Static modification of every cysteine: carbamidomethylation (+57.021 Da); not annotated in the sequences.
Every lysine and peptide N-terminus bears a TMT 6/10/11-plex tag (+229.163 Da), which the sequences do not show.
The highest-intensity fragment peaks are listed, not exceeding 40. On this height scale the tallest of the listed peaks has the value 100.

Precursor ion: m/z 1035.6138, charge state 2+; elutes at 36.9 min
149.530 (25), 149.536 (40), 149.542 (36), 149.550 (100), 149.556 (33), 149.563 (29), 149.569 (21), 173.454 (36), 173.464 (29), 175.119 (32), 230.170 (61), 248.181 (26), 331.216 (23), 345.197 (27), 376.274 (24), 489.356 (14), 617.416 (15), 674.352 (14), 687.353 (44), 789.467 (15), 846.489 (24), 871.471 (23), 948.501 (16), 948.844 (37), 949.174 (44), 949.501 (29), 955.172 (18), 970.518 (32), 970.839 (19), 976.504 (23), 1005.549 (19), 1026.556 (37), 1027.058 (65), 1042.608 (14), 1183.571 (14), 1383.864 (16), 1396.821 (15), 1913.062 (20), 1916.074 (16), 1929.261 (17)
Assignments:
376.274 → y1
489.356 → y2
617.416 → y3
1383.864 → y10
345.197 → b1
687.353 → b4
871.471 → b6
230.170 → cleaved tag
Ranked matches:
  DQVDIAVQELLQLK [0.90]
Modifications: only the fixed ones
Molecular formula: C87[13C]8H162N20[15N]2O28
Precursor mass error: -0.4 ppm
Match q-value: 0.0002

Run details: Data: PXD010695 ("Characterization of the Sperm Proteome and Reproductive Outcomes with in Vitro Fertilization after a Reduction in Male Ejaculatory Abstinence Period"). The sample is from Homo sapiens. Proteolysis: trypsin. Acquired on Orbitrap Fusion with HCD.